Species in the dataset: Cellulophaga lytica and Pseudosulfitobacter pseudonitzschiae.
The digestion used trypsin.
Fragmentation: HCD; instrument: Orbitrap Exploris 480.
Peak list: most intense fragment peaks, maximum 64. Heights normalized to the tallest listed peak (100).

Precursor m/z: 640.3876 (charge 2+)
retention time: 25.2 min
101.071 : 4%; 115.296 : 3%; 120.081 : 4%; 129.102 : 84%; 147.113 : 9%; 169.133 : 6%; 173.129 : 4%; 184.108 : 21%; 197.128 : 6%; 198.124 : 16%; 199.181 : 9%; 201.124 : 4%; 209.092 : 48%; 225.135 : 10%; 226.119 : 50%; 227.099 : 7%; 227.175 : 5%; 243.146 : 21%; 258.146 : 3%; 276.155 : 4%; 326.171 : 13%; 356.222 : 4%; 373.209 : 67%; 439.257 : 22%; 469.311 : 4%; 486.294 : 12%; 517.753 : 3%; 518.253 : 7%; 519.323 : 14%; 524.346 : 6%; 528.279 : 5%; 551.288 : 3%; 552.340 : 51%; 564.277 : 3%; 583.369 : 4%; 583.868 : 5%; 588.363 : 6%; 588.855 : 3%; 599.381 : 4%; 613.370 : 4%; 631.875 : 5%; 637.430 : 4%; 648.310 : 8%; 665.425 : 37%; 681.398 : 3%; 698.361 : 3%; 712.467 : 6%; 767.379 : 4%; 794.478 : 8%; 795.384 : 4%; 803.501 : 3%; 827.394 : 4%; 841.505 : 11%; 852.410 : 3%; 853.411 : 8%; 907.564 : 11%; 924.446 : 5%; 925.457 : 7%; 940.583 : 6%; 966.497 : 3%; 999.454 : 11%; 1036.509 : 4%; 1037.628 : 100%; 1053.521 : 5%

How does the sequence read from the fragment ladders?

Neutral mass 1278.761 Da (precursor m/z 640.3876, 2+).

y series read C-terminus first; origin at water plus a proton (19.018):
y1 147.113: +128.095 = K
y2 276.155: +129.042 = E
y3 373.209: +97.054 = P
y4 486.294: +113.085 = L/I
y5 599.381: +113.087 = L/I
y6 712.467: +113.086 = L/I
y7 841.505: +129.038 = E
y8 940.583: +99.078 = V
y9 1037.628: +97.045 = P
Gap from the last y ion to MH+: 242.14 = a gap (could be E + L/I, or K + N, in either order)

Take a proton (1.007) as the start and read the b series from the N-terminus:
b2 243.146: +242.139 = a gap (could be E + L/I, or K + N, in either order)
b ion 681.398: +438.252 = a stretch of undetermined residues
b ion 794.478: +113.080 = L/I
b ion 907.564: +113.086 = L/I
The gap from the last b ion to the whole peptide (MH+, less water) is 354.19, which corresponds to a stretch of undetermined residues

Reading, N- to C-terminus: [242.139 Da]PVELLLPEK (unresolved stretches are given as masses). Mass does not tell L from I, so L stands for either.

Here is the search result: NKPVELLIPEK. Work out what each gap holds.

The gap of 242.139 is NK, calculated 242.138.
Peptide mass: 1278.755 Da (calculated).

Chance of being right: 99%
Interpreted peaks: y1-H2O = 129.102 | y1 = 147.113 | internal-PV-CO = 169.133 | internal-PV = 197.128 | internal-LL-CO = 199.181 | b2-H2O = 225.135 | b2-NH3 = 226.119 | internal-LL = 227.175 | b2 = 243.146 | y2-H2O = 258.146 | y2 = 276.155 | internal-PVE = 326.171 | internal-ELL = 356.222 | y3 = 373.209 | internal-PVEL = 439.257 | y4 = 486.294 | y9++ = 519.323 | b5-NH3 = 551.288 | internal-PVELL = 552.340 | y10++ = 583.369 | y10++ isotope = 583.868 | y5 = 599.381 | precursor-NH3++ = 631.875 | internal-PVELLI = 665.425 | b6 = 681.398 | y6 = 712.467 | b7 = 794.478 | y7 = 841.505 | b8 = 907.564 | y8 = 940.583 | y9 = 1037.628
Apparently also in the isolation window: RFSQEFKGDEFNVYR, 3+, precursor 641.31. Ions: b5 = 648.310 | y5 = 698.361 | b6 = 795.384 | y8 = 999.454